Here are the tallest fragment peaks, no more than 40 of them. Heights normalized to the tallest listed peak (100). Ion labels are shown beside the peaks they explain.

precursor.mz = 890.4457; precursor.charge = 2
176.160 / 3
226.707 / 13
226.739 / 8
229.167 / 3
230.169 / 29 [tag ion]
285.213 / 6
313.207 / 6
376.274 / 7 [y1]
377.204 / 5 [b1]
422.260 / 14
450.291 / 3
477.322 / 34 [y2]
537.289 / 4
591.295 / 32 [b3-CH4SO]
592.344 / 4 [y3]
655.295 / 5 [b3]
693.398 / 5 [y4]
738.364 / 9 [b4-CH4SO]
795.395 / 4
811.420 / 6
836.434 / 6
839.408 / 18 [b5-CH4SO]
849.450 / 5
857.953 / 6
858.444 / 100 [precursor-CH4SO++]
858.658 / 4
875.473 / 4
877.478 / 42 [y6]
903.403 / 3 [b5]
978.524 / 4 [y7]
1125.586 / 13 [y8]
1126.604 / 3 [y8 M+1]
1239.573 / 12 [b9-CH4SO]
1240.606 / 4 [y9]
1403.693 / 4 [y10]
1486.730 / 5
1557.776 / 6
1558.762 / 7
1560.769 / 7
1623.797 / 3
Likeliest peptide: (tmt)-M(ox)YDFTPSTDTK(tmt) (0.99)
Modifications: a TMT 6/10/11-plex tag on the N-terminus, oxidation on M1 and a TMT 6/10/11-plex tag on K11
Chemical formula: C73[13C]8H124N14[15N]2O26S
Theoretical neutral mass: 1778.8802 Da
Precursor error: -1.9 ppm
Share of listed intensity explained: 73%
Bond coverage: 9 of 10
Order not shown by the fragments: P6-S7

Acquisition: The sample analysed here came from Arabidopsis thaliana. Conditions of this sample: material: whole seedlings. enzyme=trypsin. Data were collected with HCD fragmentation on Q Exactive.